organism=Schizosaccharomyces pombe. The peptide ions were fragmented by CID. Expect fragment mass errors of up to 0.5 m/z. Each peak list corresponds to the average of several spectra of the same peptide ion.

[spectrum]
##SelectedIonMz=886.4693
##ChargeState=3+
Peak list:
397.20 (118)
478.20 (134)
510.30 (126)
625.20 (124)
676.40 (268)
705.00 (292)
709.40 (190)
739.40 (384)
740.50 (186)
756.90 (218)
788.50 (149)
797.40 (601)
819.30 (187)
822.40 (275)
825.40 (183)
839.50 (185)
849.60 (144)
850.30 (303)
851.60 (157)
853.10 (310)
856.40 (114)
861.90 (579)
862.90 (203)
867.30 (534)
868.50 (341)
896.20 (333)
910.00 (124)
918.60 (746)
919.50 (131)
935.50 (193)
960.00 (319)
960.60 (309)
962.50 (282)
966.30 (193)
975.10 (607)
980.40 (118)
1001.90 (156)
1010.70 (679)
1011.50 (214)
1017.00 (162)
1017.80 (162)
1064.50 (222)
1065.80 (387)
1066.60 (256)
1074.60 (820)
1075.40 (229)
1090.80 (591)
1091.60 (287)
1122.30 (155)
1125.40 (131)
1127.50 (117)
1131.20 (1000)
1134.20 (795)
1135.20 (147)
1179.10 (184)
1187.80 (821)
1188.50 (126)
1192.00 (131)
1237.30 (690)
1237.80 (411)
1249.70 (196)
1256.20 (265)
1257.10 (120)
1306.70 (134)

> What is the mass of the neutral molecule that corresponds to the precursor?
Neutral mass: 2656.386 Da; formula: (m/z − 1.00728) × 3.

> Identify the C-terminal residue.
Lysine, written K.

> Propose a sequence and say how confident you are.
- ALVILQALIENAGSHFLQNFSDEK (prob. 0.99)

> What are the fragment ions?
- y20++, 1131.20
- y21++, 1187.80
- y19++, 1074.60
- b21++, 1134.20
- y16++, 918.60
- y22++, 1237.30
- y18++, 1010.70
- y17++, 975.10
- y14++, 797.40
- b20++, 1090.80
- y15++, 861.90
- y7, 867.30
- y6, 739.40
- b17++, 896.20
- b18++, 960.00
- y12++, 705.00
- b8, 822.40
- y11++, 676.40
- b23++, 1256.20
- b10, 1064.50
- b15-H2O++, 756.90
- b12, 1249.70
- b9, 935.50
- b7, 709.40
- b16++, 839.50
- b19++, 1017.00
- b13, 1306.70
- y4, 478.20
- b22++, 1192.00
- b5, 510.30
- y5, 625.20
- b4, 397.20
- y8, 980.40
- y9, 1127.50

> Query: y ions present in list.
y4, y5, y6, y7, y8, y9, y11, y12, y14, y15, y16, y17, y18, y19, y20, y21 and y22.

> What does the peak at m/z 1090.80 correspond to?
The peak at m/z 1090.80 is the ion b20++, which here means the first 20 residues (ALVILQALIENAGSHFLQNF), charge 2+.